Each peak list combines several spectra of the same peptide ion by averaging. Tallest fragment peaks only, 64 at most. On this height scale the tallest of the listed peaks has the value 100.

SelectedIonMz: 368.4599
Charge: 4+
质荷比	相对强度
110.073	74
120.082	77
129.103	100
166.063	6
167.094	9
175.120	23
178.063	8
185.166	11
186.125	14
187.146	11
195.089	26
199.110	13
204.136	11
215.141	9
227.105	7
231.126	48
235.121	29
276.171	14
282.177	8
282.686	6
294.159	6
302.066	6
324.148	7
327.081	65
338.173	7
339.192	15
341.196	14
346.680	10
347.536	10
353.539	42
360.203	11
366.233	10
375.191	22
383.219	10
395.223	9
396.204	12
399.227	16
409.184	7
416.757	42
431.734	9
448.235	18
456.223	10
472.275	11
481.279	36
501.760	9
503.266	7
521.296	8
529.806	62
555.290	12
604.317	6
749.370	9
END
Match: FKHPETSTLVRR
Reliability: very high
Mods: none
Elemental formula: C65H107N21O18
Monoisotopic mass: 1469.8103 Da
Backbone bonds with an ion: 6 of 11
Organism: Escherichia coli
Assigned peaks:
120.082,Imm-F
110.073,Imm-H
529.806,y9²⁺
416.757,y7²⁺
353.539,y9³⁺
481.279,y8²⁺
235.121,int. HP
175.120,y1
399.227,y10³⁺
276.171,b2
199.110,int. PE-CO
396.204,b3-NH3
187.146,int. TL-CO
472.275,y8-H2O²⁺
456.223,b8-NH3²⁺
366.233,y6²⁺
215.141,int. TL
395.223,b3-H2O
521.296,y9-NH3²⁺
227.105,int. PE

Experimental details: The sample was prepared from Escherichia coli. Frag. method: HCD.